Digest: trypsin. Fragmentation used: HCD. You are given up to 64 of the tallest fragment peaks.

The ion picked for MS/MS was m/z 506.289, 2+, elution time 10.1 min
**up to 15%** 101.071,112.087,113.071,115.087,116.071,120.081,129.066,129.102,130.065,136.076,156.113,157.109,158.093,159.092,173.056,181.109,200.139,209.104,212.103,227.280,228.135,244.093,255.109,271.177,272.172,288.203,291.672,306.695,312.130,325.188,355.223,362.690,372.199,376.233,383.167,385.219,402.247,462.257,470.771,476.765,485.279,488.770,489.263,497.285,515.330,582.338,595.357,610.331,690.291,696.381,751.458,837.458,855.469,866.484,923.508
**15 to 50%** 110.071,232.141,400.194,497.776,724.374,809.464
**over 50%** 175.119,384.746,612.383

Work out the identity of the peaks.
- 175.119: y1 +R
- 288.203: y2 +L
- 402.247: y3 +N
- 515.330: y4 +I
- 612.383: y5 +P
- 306.695: y5++
- 384.746: y6++ +R
- 470.771: y8++ +GD
- 129.066: b2 +AG
- 244.093: b3 +D
- 400.194: b4 +R
- 610.331: b6 +PI
- 724.374: b7 +N
- 362.690: b7++
- 837.458: b8 +L
- 157.109: y1-H2O
- 158.093: y1-NH3
- 271.177: y2-NH3
- 385.219: y3-NH3
- 595.357: y5-NH3
- 751.458: y6-NH3
- 376.233: y6-NH3++
- 866.484: y7-NH3
- 923.508: y8-NH3
- 462.257: y8-NH3++
- 383.167: b4-NH3
- 101.071: a2
- 372.199: a4
- 582.338: a6
- 696.381: a7
- 809.464: a8
- 497.285: prec-H2O++
- 497.776: prec-NH3++
- 173.056: GD internal
- 200.139: IN-CO internal
- 228.135: IN internal
- 325.188: PIN internal
- 112.087: Imm-R-NH3

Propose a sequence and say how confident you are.
AGDRPINLR
Certainty: 99%

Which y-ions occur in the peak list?
y1, y2, y3, y4, y5, y6 and y8.

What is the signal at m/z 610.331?
Peak at m/z 610.331, assigned b6: the first 6 residues (AGDRPI), charge 1+.

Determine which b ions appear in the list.
b2, b3, b4, b6, b7 and b8.